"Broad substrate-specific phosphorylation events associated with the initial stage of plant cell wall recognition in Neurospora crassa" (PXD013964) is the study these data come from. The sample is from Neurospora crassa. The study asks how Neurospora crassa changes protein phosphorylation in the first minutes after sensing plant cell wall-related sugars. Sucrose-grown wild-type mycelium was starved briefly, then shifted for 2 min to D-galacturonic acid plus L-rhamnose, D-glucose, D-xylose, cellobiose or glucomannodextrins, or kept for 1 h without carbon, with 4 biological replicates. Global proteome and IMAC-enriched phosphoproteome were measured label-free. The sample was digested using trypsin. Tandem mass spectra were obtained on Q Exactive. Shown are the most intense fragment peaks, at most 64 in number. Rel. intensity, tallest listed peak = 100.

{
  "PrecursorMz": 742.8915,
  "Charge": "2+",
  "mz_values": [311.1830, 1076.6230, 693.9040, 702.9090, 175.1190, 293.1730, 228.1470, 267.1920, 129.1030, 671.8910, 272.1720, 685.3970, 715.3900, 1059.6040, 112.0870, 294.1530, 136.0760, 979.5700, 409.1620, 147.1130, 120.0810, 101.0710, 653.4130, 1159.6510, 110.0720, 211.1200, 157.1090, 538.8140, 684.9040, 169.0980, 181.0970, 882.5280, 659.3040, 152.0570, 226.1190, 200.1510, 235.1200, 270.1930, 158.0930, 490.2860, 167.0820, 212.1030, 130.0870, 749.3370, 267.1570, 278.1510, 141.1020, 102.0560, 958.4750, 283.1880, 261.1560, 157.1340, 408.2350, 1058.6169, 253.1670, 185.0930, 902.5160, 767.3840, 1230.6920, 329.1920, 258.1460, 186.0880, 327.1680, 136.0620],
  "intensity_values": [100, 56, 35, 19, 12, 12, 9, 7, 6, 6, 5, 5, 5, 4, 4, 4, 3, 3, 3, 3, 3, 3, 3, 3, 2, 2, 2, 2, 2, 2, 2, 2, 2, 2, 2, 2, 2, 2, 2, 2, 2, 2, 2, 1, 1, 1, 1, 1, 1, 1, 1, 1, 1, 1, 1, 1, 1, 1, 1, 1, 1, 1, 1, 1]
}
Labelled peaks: {"y1+ +R": 175.1190, "y9+": 882.5280, "y10+ +P": 979.5700, "y10++": 490.2860, "y11+ +P": 1076.6230, "y11++": 538.8140, "b2+ +RA": 228.1470, "b3+ +T(ph)": 409.1620, "y1-H2O+": 157.1090, "y1-NH3+": 158.0930, "y2-H2O+": 270.1930, "y11-NH3+": 1059.6040, "y12-H3PO4+": 1159.6510, "y13-H3PO4+": 1230.6920, "b2-NH3+": 211.1200, "b3-H3PO4+": 311.1830, "b4-H3PO4+": 408.2350, "a2+": 200.1510, "precursor-H3PO4++": 693.9040, "PA-CO internal": 141.1020, "PA internal": 169.0980, "QG internal": 186.0880, "immonium Q": 101.0710, "immonium R-NH3": 112.0870}
Match: RAT(ph)PPPAQGVAALR (prob. 90%)
Elemental formula: C61H106N21O20P | Error: +1.6 ppm | Explained intensity: 68% | Precursor neutral mass: 1483.768 Da | Order not shown by the fragments: R1-A2, P6-L13